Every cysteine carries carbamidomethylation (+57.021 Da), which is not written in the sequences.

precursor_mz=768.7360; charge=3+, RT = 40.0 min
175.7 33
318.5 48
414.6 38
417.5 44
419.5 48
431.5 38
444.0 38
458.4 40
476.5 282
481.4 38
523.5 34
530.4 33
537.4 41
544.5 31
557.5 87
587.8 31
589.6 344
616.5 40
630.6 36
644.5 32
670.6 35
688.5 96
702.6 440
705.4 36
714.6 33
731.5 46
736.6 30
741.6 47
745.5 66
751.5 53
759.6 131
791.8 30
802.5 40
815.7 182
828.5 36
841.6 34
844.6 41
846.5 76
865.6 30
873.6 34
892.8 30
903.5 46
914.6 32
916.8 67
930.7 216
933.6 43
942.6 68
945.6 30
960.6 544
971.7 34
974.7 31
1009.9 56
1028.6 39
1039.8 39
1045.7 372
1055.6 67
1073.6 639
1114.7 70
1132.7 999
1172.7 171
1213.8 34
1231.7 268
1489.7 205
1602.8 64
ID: KAEEVMASGGLVSDDIIIGMLR
Estimated probability: 0.99
Modified residues: none; Chemical formula: C98H170N26O33S2; Theoretical neutral mass: 2303.1865 Da; Matched intensity: 83%; Cleavages seen: 14 of 21
Fragment annotation:
mz,ion
476.5,y4
589.6,y5
702.6,y6
815.7,y7
930.7,y8
1045.7,y9
523.5,y9 2+
1132.7,y10
1231.7,y11
616.5,y11 2+
557.5,b5
688.5,b6
759.6,b7
846.5,b8
903.5,b9
960.6,b10
1073.6,b11
537.4,b11 2+
1172.7,b12
630.6,b13 2+
1489.7,b15
745.5,b15 2+
1602.8,b16
1028.6,y9-NH3
1114.7,y10-H2O
1213.8,y11-H2O
865.6,y17-H2O 2+
741.6,b7-H2O
828.5,b8-H2O
942.6,b10-H2O
1055.6,b11-H2O
731.5,a7

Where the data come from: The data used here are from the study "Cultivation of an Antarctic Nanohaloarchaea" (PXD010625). Sample conditions: run type: fraction series; organism: Candidatus Nanohaloarchaeum antarcticus with Halorubrum lacusprofundi (enrichment co-culture); material: cells (whole cell protein extract); extract: SDS-PAGE gel slice, in-gel trypsin digest; fraction: gel slice below 52 kDa. The protease used was trypsin. Acquired on Orbitrap Fusion Lumos. MS2 resolution: low (0.5 m/z tolerance).